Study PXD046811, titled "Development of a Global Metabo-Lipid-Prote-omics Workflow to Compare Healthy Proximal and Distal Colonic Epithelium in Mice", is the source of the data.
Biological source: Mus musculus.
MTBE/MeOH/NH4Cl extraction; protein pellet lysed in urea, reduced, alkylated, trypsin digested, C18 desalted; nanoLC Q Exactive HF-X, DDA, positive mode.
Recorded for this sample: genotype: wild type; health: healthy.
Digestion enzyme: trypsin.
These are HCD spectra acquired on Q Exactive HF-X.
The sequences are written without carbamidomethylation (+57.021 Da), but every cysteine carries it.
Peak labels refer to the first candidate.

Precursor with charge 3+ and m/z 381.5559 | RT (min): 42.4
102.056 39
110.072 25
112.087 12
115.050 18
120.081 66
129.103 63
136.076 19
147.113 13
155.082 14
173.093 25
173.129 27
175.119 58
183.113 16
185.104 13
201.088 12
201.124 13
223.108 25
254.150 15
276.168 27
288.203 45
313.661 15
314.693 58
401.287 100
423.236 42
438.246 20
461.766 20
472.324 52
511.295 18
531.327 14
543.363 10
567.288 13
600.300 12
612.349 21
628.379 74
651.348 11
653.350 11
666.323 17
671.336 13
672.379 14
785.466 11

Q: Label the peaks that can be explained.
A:
y1 175.119
y2 288.203
y3 401.287
y4 472.324
y5 543.363
b5 600.300
b6 671.336
imm. E 102.056
imm. R-NH3 112.087

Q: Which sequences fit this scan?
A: LKDENAALIR
Match probability: 0.98

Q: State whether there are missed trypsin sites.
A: The chain stayed uncut after K2, which makes 1.